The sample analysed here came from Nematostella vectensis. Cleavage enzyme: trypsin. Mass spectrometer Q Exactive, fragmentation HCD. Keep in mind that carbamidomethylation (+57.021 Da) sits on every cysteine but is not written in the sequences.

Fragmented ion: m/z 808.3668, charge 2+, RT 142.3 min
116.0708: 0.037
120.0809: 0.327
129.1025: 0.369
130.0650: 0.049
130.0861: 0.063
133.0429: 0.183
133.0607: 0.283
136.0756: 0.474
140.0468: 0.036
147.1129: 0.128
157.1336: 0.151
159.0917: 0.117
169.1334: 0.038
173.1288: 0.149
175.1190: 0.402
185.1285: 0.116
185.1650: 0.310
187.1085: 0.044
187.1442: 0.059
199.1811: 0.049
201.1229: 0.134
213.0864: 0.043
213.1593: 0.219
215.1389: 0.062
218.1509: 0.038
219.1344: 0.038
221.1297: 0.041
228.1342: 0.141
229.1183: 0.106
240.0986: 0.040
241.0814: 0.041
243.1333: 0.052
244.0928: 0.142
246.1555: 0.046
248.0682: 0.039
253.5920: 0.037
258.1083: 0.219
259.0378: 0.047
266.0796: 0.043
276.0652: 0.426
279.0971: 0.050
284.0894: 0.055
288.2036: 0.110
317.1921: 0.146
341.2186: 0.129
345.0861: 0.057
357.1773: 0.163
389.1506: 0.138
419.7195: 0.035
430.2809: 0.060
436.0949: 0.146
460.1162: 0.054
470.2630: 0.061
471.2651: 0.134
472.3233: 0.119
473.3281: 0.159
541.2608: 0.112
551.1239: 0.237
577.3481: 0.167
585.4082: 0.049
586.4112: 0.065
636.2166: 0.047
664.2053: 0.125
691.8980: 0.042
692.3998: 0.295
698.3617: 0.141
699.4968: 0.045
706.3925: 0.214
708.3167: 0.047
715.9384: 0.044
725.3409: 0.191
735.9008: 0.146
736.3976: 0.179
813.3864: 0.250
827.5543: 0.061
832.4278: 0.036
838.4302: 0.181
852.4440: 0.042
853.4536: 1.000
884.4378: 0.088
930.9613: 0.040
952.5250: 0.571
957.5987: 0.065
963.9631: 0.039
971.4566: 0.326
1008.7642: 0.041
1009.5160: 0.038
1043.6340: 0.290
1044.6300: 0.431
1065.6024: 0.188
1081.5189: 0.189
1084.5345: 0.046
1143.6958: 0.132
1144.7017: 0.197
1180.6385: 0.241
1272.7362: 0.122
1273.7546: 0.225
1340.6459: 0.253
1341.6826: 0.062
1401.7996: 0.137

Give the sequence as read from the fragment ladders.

The neutral mass of the precursor (m/z 808.3668, 2+) is 1614.719 Da.

y fragments, read from the C-terminus, starting with one water and one proton (19.018):
y1 175.1190: +156.1012 = R
y2 246.1555: +71.0365 = A
y3 317.1921: +71.0366 = A
y4 430.2809: +113.0888 = L/I
y5 577.3481: +147.0672 = F
y6 706.3925: +129.0444 = E
y7 853.4536: +147.0611 = F
y8 952.5250: +99.0714 = V
y9 1065.6024: +113.0774 = L/I
y10 1180.6385: +115.0361 = D
Mass difference, last y ion to MH+: 435.09 = a gap, left open

The b series is read from the N-terminus and starts from a proton (1.007):
b2 276.0652: +275.0579 = perhaps C(+57.02) + D (order unknown)
b3 436.0949: +160.0297 = C(+57.02)
b4 551.1239: +115.0290 = D
b5 664.2053: +113.0814 = L/I

Putting the steps together: <gap 275.0579>CDLVFEFLAAR. This is not a full sequence. L = Leu or Ile.

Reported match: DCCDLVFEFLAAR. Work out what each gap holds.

DC[+57.0215] accounts for the 275.0579 gap (calc. 275.058).
Total: 1614.717 Da calculated, 1614.719 Da from the precursor.

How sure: 0.99
Annotated peaks: 175.12 -> y1, 246.16 -> y2, 317.19 -> y3, 430.28 -> y4, 577.35 -> y5, 706.39 -> y6, 853.45 -> y7, 952.53 -> y8, 1065.60 -> y9, 1180.64 -> y10, 1340.65 -> y11, 276.07 -> b2, 436.09 -> b3, 551.12 -> b4, 664.21 -> b5, 248.07 -> a2, 389.15 -> int(CDL), 120.08 -> imm(F), 133.04 -> imm(C(cam))